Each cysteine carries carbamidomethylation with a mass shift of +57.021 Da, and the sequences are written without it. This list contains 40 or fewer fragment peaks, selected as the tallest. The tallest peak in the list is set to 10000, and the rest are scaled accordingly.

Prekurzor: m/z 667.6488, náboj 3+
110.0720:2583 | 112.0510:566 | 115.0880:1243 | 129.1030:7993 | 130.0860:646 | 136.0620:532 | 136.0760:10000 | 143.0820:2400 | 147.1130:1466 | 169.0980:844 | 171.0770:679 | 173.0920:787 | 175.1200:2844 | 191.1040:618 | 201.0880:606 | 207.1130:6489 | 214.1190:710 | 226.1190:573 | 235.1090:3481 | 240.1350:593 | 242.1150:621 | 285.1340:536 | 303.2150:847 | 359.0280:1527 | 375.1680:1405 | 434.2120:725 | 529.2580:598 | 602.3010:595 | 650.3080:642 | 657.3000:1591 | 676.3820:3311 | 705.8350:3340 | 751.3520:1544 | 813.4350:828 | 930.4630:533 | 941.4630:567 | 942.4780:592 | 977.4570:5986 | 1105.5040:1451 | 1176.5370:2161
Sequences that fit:
#1 YATSPAPHAQPETASESTR, probability 0.99
Chemical formula: C84H129N25O32
Mass error: +0.5 ppm
Protein: Translation initiation factor IF-2, mitochondrial (NCU06103, Q7S5I4)
Protein positions: 527-545
Organism: Neurospora crassa
Residues whose order the peaks leave open: Y1-A2, T3-A6, P11-E12, A14-T18
Identified fragments: 110.0720 [imm. H] | 136.0760 [imm. Y] | 169.0980 [internal PA] | 173.0920 [internal AT] | 175.1200 [y1] | 207.1130 [a2] | 226.1190 [internal QP] | 235.1090 [b2] | 434.2120 [internal PHAQ] | 602.3010 [internal PAPHAQ] | 650.3080 [y6] | 657.3000 [y12^2] | 705.8350 [y13^2] | 751.3520 [y7] | 977.4570 [y9] | 1105.5040 [y10] | 1176.5370 [y11]

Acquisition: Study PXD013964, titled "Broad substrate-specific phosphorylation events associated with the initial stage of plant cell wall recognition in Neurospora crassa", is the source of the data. Sampled organism(s): Neurospora crassa. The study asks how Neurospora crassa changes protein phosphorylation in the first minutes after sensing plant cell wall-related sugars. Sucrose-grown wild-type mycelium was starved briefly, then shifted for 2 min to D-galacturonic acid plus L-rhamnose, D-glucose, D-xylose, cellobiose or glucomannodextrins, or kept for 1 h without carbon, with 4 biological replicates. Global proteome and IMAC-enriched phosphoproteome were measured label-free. Sample conditions: strain: FGSC 2489; genotype: wild type; medium: Vogel's salts, pre-grown on 2% sucrose; treatment: D-xylose; dose: 2 mM; time: 2 minute. Proteolysis was carried out with trypsin. Instrument of acquisition: Q Exactive.